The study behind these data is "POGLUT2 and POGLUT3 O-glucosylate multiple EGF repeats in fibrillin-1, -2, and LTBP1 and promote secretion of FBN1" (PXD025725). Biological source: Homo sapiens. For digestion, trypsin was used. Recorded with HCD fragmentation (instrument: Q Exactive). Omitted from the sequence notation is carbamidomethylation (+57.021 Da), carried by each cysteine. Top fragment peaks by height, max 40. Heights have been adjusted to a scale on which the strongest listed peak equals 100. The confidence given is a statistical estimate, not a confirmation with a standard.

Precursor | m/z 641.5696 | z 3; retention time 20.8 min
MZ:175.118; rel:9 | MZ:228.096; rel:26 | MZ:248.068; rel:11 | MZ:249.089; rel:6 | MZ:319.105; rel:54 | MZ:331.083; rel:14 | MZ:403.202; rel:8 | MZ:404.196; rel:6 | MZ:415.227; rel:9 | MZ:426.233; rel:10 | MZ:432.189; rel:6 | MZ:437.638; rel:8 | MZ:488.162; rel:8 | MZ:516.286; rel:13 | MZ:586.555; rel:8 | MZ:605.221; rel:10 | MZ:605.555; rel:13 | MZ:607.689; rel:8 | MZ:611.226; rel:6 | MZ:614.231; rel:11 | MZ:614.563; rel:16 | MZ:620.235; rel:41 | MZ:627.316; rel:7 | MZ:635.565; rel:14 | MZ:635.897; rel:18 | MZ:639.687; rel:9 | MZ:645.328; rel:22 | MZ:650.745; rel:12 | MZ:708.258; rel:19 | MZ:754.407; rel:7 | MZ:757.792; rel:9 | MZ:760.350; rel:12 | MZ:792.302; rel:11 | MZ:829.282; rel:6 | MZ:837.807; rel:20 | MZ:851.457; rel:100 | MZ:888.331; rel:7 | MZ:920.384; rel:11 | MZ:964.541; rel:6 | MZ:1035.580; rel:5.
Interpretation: M[+15.9949]TCVDVNECDELNNR and a calcium ion in place of two protons (+37.947 Da), position not fixed by the fragments
Assignment confidence: fairly confident, 90%
Could also be: none in contention
Protein match: Latent-transforming growth factor beta-binding protein 1 (LTBP1, Q14766) | Protein positions: 1658-1672 | Protein's organism: Homo sapiens
Peak assignments: y1 (175.12), b2 (249.09), y3 (403.20), y4 (516.29), p-CH4SO 3+ (620.24), y5-H2O (627.32), p-H2O 3+ (635.57), p-NH3 3+ (635.90), y5 (645.33), y11 2+ (708.26), y12 2+ (757.79), y6 (760.35), y13 2+ (837.81), y14 2+ (888.33), y7 (920.38)